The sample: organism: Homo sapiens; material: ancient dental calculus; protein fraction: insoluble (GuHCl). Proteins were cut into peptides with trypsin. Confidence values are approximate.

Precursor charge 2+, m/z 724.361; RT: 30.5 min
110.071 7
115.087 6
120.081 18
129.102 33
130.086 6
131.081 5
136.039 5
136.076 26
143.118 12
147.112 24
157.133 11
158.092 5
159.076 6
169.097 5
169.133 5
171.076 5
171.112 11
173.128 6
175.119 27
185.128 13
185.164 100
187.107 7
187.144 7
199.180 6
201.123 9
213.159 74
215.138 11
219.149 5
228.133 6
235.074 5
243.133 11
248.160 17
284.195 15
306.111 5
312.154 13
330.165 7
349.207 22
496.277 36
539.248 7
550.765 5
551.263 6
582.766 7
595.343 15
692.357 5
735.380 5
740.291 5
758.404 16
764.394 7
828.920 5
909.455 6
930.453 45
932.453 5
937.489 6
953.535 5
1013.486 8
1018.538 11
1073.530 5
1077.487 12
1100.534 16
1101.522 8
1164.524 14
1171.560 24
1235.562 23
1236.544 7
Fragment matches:
* 147.112 = y1 +K
* 248.160 = y2 +T
* 349.207 = y3 +T
* 496.277 = y4 +F
* 595.343 = y5 +V
* 758.404 = y6 +Y
* 930.453 = y8 +GN[+0.9840]
* 1077.487 = y9 +M[+15.9949]
* 539.248 = y9 2+
* 1164.524 = y10 +S
* 582.766 = y10 2+
* 1235.562 = y11 +A
* 213.159 = b2 +VL
* 284.195 = b3 +A
* 129.102 = y1-H2O
* 130.086 = y1-NH3
* 1013.486 = y9-CH4SO
* 550.765 = y10-CH4SO 2+
* 1171.560 = y11-CH4SO
* 185.164 = a2
* 692.357 = parent-CH4SO 2+
* 131.081 = int AS-CO
* 157.133 = int LA-CO
* 159.076 = int AS
* 185.128 = int LA
* 235.074 = int SM[+15.9949]
* 306.111 = int ASM[+15.9949]
* 120.081 = imm F
* 136.076 = imm Y
* 551.263 = y10-CH4SO 2+ iso1
Sequence: VLASM[+15.9949]GN[+0.9840]YVFTTK
Estimated confidence: very high
Monoisotopic mass: 1446.7065 Da
Explained intensity: 69%
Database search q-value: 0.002
Measured neutral mass: 1446.707 Da